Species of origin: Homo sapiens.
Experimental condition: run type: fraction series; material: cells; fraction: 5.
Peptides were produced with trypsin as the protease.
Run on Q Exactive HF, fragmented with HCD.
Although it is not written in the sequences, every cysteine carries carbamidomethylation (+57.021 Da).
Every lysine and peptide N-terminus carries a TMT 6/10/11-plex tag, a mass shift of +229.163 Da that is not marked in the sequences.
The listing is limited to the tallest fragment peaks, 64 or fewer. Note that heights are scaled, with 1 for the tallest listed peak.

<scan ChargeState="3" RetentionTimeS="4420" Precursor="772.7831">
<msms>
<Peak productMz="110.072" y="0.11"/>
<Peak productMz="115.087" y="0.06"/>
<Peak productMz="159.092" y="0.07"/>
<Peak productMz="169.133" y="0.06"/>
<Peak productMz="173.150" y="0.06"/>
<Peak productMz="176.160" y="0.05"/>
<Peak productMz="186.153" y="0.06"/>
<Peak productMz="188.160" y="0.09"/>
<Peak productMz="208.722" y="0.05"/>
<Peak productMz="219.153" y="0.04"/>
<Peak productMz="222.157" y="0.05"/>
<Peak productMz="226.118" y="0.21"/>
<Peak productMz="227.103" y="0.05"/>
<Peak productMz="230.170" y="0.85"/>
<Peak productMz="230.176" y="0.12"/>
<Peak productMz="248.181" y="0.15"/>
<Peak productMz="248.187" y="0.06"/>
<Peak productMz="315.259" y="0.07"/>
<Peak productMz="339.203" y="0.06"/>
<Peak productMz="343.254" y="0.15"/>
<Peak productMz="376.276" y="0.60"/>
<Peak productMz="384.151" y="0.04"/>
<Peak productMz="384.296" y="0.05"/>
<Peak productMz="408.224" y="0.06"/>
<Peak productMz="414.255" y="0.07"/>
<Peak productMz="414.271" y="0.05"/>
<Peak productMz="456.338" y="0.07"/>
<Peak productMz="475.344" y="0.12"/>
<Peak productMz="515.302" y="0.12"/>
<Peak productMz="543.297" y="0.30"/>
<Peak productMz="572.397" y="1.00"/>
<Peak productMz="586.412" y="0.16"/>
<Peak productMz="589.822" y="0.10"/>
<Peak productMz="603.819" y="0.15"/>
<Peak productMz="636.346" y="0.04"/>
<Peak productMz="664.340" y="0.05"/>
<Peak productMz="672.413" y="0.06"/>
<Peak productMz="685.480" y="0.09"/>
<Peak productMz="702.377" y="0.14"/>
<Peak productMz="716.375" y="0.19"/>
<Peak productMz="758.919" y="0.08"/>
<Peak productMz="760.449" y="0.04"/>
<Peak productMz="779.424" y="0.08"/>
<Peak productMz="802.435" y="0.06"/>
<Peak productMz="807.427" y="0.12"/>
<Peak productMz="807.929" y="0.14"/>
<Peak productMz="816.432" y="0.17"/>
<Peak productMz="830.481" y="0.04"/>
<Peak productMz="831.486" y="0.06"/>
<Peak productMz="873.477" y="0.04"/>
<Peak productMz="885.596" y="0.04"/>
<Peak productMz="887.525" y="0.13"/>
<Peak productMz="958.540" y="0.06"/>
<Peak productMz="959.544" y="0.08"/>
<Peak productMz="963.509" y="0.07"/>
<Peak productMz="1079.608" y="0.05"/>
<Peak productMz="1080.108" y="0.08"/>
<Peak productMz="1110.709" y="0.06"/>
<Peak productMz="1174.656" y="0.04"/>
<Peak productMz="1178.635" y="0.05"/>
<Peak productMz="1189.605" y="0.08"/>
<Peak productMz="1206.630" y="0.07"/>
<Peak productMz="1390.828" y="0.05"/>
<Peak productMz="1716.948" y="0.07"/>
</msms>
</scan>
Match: PSEPRPSPEPQISIPVK
Est. probability: 0.99
Modified residues: only the fixed ones; Formula: C99[13C]8H176N24[15N]2O30; Precursor mass error: +0.9 ppm; Share of listed intensity explained: 64%; Taxon: Homo sapiens
Ion assignments: int PQ at 226.118; int EP at 227.103; intact tag at 230.170; int PQI at 339.203; y1 at 376.276; b2 at 414.255; y2 at 475.344; a3 at 515.302; b3 at 543.297; y3 at 572.397; b9 2+ at 603.819; int PRPSPE at 664.340; y4 at 685.480; b11 2+ at 716.375; b5-NH3 at 779.424; b13-H2O 2+ at 807.427; b13-H2O 2+ M+1 at 807.929; b13 2+ at 816.432; y13-NH3 2+ at 830.481; y6 at 885.596; y14 2+ at 887.525; b7-NH3 at 963.509; y8 at 1110.709; a9 at 1178.635; b9-NH3 at 1189.605; b9 at 1206.630